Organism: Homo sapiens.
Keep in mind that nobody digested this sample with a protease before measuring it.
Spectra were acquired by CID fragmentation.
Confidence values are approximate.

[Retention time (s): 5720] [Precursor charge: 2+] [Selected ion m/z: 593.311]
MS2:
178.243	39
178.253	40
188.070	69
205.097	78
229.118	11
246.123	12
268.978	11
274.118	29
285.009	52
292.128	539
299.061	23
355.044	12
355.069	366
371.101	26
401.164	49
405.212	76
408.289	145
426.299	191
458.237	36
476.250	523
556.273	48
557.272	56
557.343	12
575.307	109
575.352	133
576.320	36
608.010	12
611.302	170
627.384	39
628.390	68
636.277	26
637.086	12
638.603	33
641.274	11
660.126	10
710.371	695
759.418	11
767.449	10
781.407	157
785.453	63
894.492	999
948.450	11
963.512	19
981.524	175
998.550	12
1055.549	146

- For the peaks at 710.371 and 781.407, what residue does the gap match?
  The gap is 71.036, which matches alanine (A), residue mass 71.037.

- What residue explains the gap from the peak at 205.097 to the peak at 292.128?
  The gap equals 87.031 and corresponds to serine (S), which has a residue mass of 87.032.

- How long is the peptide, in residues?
  Length: 11 residues.

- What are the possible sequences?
  VEGDPIVALSW, 99%

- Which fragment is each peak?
  205.097  y1
229.118  b2
274.118  y2-18
292.128  y2
401.164  b4
405.212  y3
458.237  y4-18
476.250  y4
611.302  b6
710.371  b7
767.449  y7-18
781.407  b8
785.453  y7
894.492  b9
963.512  b10-18
981.524  b10

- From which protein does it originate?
  Mediator of RNA polymerase II transcription subunit 16 (MED16, Q9Y2X0), residues 126 to 136.

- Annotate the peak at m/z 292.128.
  At m/z 292.128 the ion is y2, which denotes the last 2 residues (SW), charge 1+.